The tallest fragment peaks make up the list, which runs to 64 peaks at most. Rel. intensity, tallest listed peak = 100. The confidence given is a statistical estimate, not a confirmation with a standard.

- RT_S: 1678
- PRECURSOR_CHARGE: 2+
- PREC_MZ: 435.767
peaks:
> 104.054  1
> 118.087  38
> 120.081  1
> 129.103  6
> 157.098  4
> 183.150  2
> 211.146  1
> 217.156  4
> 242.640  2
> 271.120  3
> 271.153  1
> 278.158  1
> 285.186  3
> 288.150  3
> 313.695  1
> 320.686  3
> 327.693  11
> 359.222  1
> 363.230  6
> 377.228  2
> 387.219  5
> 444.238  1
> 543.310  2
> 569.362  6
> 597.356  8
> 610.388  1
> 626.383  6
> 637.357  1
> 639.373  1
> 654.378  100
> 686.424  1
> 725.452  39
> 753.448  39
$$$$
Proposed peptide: MRVPLGVV
ID confidence: 99%
Formula: C39H71N11O9S
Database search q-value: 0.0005
Residues the ladder does not order: M1-R2
Matched peaks: 104.054 is imm(M), 118.087 is y1, 129.103 is internal-GV-CO, 157.098 is internal-GV, 183.150 is internal-PL-CO, 211.146 is internal-PL, 217.156 is y2, 242.640 is b4++, 288.150 is b2, 327.693 is b6++, 359.222 is a3, 377.228 is b7++, 387.219 is b3, 569.362 is a5, 597.356 is b5, 626.383 is a6, 637.357 is b6-NH3, 654.378 is b6, 725.452 is a7, 753.448 is b7

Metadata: This sample is of Desulfofundulus sp. TPOSR origin. Sample conditions: strain: TPOSR (DSM 110707); genome: GCF_011393055.1; material: cells; treatment: methanol (20 mM) as electron donor; time: mid-exponential phase. Protease used: trypsin. The peptide ions were fragmented by HCD; the mass spectrometer was Orbitrap Exploris 480.